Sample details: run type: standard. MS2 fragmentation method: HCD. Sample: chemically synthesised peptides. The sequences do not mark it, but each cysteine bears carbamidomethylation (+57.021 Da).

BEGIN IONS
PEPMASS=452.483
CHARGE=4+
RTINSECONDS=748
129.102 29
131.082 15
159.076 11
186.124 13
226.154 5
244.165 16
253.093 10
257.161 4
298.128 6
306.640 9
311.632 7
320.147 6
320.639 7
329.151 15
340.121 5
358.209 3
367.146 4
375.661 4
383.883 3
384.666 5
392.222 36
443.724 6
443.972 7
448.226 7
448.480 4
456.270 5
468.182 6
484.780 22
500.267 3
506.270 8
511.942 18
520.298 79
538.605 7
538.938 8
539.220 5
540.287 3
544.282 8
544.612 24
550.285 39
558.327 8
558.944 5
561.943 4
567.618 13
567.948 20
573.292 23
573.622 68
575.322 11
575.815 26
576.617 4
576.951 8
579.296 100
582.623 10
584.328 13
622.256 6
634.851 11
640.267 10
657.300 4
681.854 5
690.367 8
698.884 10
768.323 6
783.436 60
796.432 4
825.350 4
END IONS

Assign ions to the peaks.
y2 +PK: 244.165
y3 +N: 358.209
y5 +SL: 558.327
y7 +PQ: 783.436
y7 2+: 392.222
y8 2+ +K: 456.270
y9 2+ +G: 484.780
y10 2+ +A: 520.298
y11 2+ +Q: 584.328
y12 2+ +T: 634.851
y13 2+ +Q: 698.884
y14 3+ +H: 511.942
y15 3+ +D: 550.285
y16 3+ +S: 579.296
b2 +AS: 159.076
b5 +DHQ: 539.220
b6 +T: 640.267
b6 2+: 320.639
b7 +Q: 768.323
b7 2+: 384.666
y1-H2O: 129.102
y2-H2O: 226.154
y11-H2O 2+: 575.322
y11-NH3 2+: 575.815
y13-NH3 2+: 690.367
b6-H2O: 622.256
b6-H2O 2+: 311.632
b7-H2O 2+: 375.661
a2: 131.082
precursor-NH3 4+: 448.226
internal-GK: 186.124
internal-DH: 253.093
internal-AGK: 257.161
internal-SDHQ: 468.182
precursor-NH3 4+ M+1: 448.480

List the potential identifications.
ASDHQTQAGKPQSLNPK (prob. 99%)